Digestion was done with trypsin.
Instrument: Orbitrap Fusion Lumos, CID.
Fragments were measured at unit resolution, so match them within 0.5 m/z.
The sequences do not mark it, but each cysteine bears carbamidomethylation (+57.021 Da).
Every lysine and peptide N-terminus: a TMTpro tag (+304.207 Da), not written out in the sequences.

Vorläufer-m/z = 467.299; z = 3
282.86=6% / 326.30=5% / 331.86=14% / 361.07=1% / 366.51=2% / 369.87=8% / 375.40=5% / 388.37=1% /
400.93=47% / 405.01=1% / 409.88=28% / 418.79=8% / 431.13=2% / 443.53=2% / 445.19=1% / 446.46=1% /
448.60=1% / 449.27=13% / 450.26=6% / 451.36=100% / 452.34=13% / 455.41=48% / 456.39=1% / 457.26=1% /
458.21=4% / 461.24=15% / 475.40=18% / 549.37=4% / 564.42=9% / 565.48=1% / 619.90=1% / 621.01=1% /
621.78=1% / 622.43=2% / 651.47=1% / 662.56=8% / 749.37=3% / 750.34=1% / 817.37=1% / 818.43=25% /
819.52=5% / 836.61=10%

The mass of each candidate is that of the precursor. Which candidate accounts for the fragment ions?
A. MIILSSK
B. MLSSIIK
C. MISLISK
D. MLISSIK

D - MLISSIK. Matched b and y fragment ions: 4 for A, 5 for B, 5 for C and 10 for D.

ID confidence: secure
Assigned peaks: 282.86 -> y2 2+; 326.30 -> y3 2+; 331.86 -> b3 2+; 369.87 -> y4 2+; 375.40 -> b4 2+; 409.88 -> b5-H2O 2+; 418.79 -> b5 2+; 451.36 -> y1; 452.34 -> y1 isotope; 475.40 -> b6 2+; 549.37 -> b2; 564.42 -> y2; 565.48 -> y2 isotope; 662.56 -> b3; 749.37 -> b4; 750.34 -> b4 isotope; 818.43 -> b5-H2O; 819.52 -> b5-H2O isotope; 836.61 -> b5